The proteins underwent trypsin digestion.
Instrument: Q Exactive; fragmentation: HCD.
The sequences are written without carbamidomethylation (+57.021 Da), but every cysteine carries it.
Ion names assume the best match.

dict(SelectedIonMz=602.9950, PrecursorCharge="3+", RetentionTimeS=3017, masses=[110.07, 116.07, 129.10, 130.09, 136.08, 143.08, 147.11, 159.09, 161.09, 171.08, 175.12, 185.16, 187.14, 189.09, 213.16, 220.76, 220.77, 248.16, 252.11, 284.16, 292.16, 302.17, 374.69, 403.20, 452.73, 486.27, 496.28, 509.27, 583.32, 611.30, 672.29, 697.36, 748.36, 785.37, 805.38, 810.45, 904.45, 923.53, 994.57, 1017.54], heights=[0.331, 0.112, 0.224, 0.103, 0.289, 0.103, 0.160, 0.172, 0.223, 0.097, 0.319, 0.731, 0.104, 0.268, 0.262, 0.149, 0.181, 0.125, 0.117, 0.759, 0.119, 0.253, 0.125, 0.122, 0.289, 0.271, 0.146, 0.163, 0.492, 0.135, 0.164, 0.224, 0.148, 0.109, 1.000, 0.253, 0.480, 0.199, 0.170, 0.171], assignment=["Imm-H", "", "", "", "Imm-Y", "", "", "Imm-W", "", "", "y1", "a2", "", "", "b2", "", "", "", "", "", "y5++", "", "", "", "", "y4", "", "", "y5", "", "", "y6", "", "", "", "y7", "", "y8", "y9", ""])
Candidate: VLYWNHAIINPPVDR (prob. 99%)
Mods: none
Chemical formula: C85H127N23O21
Mass error: +3.0 ppm
Intensity explained: 39%
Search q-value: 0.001
Measured neutral mass: 1805.963 Da
Stretches of unproven order: V1-L2, Y3-H6, P12-D14
Likely also present: STLVGHDTFTK, 2+, precursor 603.31. Ions: 147.11: y1, 189.09: b2, 248.16: y2, 302.17: b3, 496.28: y4, 611.30: y5, 748.36: y6, 805.38: y7, 904.45: y8, 1017.54: y9